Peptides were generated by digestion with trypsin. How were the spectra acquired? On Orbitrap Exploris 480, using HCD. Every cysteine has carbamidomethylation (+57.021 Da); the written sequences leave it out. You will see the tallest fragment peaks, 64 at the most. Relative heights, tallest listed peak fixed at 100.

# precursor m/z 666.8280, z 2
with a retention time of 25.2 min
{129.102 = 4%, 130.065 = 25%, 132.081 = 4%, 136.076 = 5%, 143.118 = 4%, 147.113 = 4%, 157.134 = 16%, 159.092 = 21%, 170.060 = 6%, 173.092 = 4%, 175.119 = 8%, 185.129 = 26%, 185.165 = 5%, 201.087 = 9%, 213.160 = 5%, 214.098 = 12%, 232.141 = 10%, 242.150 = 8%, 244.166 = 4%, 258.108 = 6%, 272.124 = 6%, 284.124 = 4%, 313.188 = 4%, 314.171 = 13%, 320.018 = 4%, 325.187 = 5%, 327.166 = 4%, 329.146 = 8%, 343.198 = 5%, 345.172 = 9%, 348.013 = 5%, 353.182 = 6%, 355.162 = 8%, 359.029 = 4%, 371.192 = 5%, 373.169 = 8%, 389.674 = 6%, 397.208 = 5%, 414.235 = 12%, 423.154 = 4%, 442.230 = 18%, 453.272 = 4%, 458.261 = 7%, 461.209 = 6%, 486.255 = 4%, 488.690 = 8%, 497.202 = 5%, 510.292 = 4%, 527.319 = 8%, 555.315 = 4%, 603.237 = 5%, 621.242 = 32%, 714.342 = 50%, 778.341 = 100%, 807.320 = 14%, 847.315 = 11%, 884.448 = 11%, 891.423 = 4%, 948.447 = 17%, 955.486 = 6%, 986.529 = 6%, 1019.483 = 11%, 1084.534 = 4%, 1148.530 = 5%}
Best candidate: LAEAGIPTQ(deam)M(ox)ER 90%
Chemical formula: C55H93N15O21S; Calculated mass: 1331.6391 Da; Bonds covered: 6 of 11; Residues the ladder does not order: L1-A2, P7-E11
Fragment ions:
- 157.13: a_2
- 175.12: y_1
- 185.13: b_2
- 242.15: internal-AGI
- 258.11: internal-EAG
- 272.12: internal-AEA
- 314.17: b_3
- 329.15: internal-AEAG
- 371.19: internal-EAGI
- 389.67: y_6++
- 414.24: a_5
- 442.23: b_5
- 527.32: a_6
- 555.32: b_6
- 714.34: y_6-CH4SO
- 778.34: y_6
- 884.45: y_8-CH4SO
- 891.42: y_7
- 948.45: y_8
- 955.49: y_9-CH4SO
- 1019.48: y_9
- 1084.53: y_10-CH4SO
- 1148.53: y_10